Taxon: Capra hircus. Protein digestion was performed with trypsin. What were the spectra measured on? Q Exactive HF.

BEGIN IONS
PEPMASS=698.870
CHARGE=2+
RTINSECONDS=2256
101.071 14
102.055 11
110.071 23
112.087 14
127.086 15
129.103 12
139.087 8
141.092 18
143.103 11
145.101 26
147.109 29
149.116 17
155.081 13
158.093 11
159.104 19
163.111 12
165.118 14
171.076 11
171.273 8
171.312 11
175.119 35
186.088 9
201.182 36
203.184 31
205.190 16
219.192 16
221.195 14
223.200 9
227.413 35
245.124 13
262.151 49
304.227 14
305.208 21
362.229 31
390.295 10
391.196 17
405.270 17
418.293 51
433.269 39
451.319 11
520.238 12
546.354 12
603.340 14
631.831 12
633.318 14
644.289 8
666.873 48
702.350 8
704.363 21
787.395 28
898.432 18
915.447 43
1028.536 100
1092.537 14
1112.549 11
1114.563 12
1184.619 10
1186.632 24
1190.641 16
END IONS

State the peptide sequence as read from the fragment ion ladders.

The precursor ion at m/z 698.870 carries charge 2+, so its neutral mass is 1395.725 Da.

Start at 19.018 (water plus a proton) and follow the y series from the C-terminus:
y1 175.119: +156.101 = R
y2 262.151: +87.032 = S
y3 391.196: +129.045 = E
y4 520.238: +129.042 = E
y5 633.318: +113.080 = L/I
y6 704.363: +71.045 = A
How far from the last y ion to MH+? 692.37 = unidentified residues

b series read N-terminus first; origin at a proton (1.007):
b1 418.293: +417.286 = L/I with the terminal +304.21
b2 546.354: +128.061 = Q

The complement of y 704.363 lies 147.02 from b 546.354: M(+15.99)

(itraq8)-LQM(ox)ALEESR is the matched peptide, and its calculated mass is 1395.733 Da. Telling L from I takes more than these masses.

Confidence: near certain
Assigned peaks:
- 418.293: b1+
- 262.151: y2+
- 666.873: p-CH4SO++
- 175.119: y1+
- 787.395: y7-CH4SO+
- 704.363: y6+
- 391.196: y3+
- 112.087: imm. R-NH3
- 101.071: imm. Q
- 633.318: y5+
- 245.124: y2-NH3+
- 546.354: b2+
- 520.238: y4+
- 158.093: y1-NH3+
- 102.055: imm. E
- 390.295: a1+